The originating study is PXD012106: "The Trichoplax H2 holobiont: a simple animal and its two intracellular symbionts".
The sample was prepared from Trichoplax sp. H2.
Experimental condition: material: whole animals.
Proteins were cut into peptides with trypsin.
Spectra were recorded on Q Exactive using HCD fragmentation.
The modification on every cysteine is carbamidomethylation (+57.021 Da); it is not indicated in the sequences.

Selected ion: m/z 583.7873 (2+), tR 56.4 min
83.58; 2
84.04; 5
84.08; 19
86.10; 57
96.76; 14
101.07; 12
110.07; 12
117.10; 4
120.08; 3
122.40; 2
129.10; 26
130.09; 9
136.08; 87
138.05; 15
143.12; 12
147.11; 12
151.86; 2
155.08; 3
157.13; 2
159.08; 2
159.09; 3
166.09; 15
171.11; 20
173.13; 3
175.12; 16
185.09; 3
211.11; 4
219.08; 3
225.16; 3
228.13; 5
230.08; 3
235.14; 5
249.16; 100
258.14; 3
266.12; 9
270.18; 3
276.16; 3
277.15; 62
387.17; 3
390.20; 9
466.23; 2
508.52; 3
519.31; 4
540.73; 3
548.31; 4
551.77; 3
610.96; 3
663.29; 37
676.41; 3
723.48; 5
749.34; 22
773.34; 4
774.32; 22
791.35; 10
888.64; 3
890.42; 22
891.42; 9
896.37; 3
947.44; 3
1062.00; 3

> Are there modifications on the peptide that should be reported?
No modifications to list.

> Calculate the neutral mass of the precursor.
Mass (neutral) 1165.560 Da, computed as (m/z − 1.00728) × 2.

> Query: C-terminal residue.
Lysine (K)

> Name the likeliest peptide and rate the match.
LYVQSADNEK - very high, 99%

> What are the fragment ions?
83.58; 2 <?>
84.04; 5 <immonium E-18>
84.08; 19 <immonium K-17>
86.10; 57 <immonium L/I>
96.76; 14 <?>
101.07; 12 <immonium Q>
110.07; 12 <?>
117.10; 4 <?>
120.08; 3 <?>
122.40; 2 <?>
129.10; 26 <y1-18>
130.09; 9 <y1-17>
136.08; 87 <immonium Y>
138.05; 15 <?>
143.12; 12 <?>
147.11; 12 <y1>
151.86; 2 <?>
155.08; 3 <?>
157.13; 2 <?>
159.08; 2 <internal SA>
159.09; 3 <?>
166.09; 15 <?>
171.11; 20 <?>
173.13; 3 <?>
175.12; 16 <?>
185.09; 3 <?>
211.11; 4 <?>
219.08; 3 <?>
225.16; 3 <?>
228.13; 5 <internal VQ>
230.08; 3 <?>
235.14; 5 <?>
249.16; 100 <a2>
258.14; 3 <y2-18>
266.12; 9 <?>
270.18; 3 <?>
276.16; 3 <y2>
277.15; 62 <b2>
387.17; 3 <y7-18^2+>
390.20; 9 <y3>
466.23; 2 <?>
508.52; 3 <?>
519.31; 4 <?>
540.73; 3 <?>
548.31; 4 <?>
551.77; 3 <?>
610.96; 3 <?>
663.29; 37 <y6>
676.41; 3 <?>
723.48; 5 <?>
749.34; 22 <?>
773.34; 4 <y7-18>
774.32; 22 <y7-17>
791.35; 10 <y7>
888.64; 3 <?>
890.42; 22 <y8>
891.42; 9 <b8>
896.37; 3 <?>
947.44; 3 <?>
1062.00; 3 <?>